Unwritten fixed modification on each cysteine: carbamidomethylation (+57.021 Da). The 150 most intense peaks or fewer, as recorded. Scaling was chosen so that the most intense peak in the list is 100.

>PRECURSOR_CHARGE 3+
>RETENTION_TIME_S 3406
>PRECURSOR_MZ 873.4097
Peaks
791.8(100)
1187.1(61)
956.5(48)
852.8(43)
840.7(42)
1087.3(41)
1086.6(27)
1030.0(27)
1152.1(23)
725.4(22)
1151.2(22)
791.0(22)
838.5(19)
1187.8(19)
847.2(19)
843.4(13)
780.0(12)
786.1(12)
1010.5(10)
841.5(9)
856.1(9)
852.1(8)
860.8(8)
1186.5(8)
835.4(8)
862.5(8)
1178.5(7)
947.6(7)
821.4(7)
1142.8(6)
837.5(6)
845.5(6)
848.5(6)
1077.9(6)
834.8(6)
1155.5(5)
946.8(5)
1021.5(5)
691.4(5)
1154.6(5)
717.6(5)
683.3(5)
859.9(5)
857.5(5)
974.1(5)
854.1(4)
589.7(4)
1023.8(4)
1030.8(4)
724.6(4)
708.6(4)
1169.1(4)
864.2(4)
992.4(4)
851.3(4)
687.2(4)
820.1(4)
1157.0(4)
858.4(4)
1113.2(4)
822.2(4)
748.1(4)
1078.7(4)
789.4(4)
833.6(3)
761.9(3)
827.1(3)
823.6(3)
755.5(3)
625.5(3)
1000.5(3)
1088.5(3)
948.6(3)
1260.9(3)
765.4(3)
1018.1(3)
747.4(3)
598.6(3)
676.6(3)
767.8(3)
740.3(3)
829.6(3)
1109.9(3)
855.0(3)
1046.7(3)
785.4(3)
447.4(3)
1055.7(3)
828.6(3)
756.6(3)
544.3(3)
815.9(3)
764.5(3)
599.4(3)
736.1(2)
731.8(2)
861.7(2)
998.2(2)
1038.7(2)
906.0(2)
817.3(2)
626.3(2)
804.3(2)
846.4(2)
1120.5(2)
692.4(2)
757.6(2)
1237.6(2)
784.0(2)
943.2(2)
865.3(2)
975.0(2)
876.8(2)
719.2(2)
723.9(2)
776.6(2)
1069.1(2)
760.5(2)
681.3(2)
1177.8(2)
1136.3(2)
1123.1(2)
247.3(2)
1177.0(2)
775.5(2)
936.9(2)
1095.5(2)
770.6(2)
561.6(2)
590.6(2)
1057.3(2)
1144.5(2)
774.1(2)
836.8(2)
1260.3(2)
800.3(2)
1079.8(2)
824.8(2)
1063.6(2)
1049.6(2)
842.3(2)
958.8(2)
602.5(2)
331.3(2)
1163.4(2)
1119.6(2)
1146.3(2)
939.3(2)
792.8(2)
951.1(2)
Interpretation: VFAENM(+15.99)CGLSEDATMTKESAVIAK (prob. 0.99)
Elemental formula: C109H180N28O40S3
Calculated mass: 2617.2074 Da
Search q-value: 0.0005
Source protein: Myosin-binding protein C, slow-type (Mybpc1, A0A571BEN1)
Position in protein: 974-997
Species: Mus musculus
Neutral mass: 2617.207 Da
Residues the ladder does not order: E4-N5, M6-G8, S10-T16, K17-K24
Fragment assignments: y15(2+) 791.0 | y22(3+) 791.8 | y16-H2O(2+) 838.5 | y23(3+) 840.7 | y8 845.5 | y8 isotope 846.4 | y16(2+) 847.2 | a9 1010.5 | y19(2+) 1030.0 | y21(2+) 1151.2

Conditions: The biological material was derived from Mus musculus. Cleavage enzyme: trypsin. Recorded with CID fragmentation (instrument: LTQ Orbitrap Elite). Low-resolution MS/MS; allow 0.5 m/z on fragment masses.